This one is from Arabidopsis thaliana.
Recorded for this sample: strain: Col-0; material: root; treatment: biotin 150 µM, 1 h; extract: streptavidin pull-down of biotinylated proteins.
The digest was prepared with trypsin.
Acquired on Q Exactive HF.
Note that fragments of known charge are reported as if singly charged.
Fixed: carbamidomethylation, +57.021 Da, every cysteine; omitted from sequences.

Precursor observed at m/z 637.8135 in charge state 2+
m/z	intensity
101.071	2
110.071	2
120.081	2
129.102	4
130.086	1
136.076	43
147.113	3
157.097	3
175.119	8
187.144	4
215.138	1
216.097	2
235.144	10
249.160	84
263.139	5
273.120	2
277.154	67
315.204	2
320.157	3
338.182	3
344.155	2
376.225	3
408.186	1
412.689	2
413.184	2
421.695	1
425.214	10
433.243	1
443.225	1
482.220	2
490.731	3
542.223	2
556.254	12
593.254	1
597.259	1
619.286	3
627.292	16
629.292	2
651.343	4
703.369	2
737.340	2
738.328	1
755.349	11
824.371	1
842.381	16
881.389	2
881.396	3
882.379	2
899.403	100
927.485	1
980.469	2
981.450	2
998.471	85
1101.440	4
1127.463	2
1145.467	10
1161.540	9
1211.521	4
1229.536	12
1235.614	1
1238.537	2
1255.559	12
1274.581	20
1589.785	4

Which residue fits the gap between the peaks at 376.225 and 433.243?
The gap amounts to 57.018; the matching residue is glycine (G) at residue mass 57.021.

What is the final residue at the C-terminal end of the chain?
R (arginine).

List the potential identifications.
LYVGSQAMSYR
Probability correct: 99%

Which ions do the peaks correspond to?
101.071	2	immonium Q
110.071	2	?
120.081	2	?
129.102	4	internal-VG-28
130.086	1	?
136.076	43	immonium Y
147.113	3	?
157.097	3	internal-VG
175.119	8	y1
187.144	4	?
215.138	1	?
216.097	2	internal-SQ
235.144	10	internal-YV-28
249.160	84	a2
263.139	5	internal-YV
273.120	2	internal-GSQ
277.154	67	b2
315.204	2	?
320.157	3	internal-YVG
338.182	3	y2
344.155	2	internal-GSQA
376.225	3	b3
408.186	1	y3-17
412.689	2	y7-18^2+
413.184	2	y7-17^2+
421.695	1	y7^2+
425.214	10	y3
433.243	1	b4
443.225	1	?
482.220	2	?
490.731	3	y9-18^2+
542.223	2	?
556.254	12	y4
593.254	1	?
597.259	1	?
619.286	3	?
627.292	16	y5
629.292	2	?
651.343	4	?
703.369	2	?
737.340	2	y6-18
738.328	1	y6-17
755.349	11	y6
824.371	1	y7-18
842.381	16	y7
881.389	2	?
881.396	3	y8-18
882.379	2	y8-17
899.403	100	y8
927.485	1	?
980.469	2	y9-18
981.450	2	y9-17
998.471	85	y9
1101.440	4	?
1127.463	2	?
1145.467	10	?
1161.540	9	y10
1211.521	4	?
1229.536	12	?
1235.614	1	?
1238.537	2	?
1255.559	12	?
1274.581	20	?
1589.785	4	?

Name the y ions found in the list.
y1, y2, y3, y4, y5, y6, y7, y8, y9 and y10.

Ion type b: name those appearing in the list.
b2, b3 and b4.

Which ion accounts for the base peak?
Assignment for m/z 899.403: y8, i.e. the last 8 residues (GSQAMSYR), charge 1+.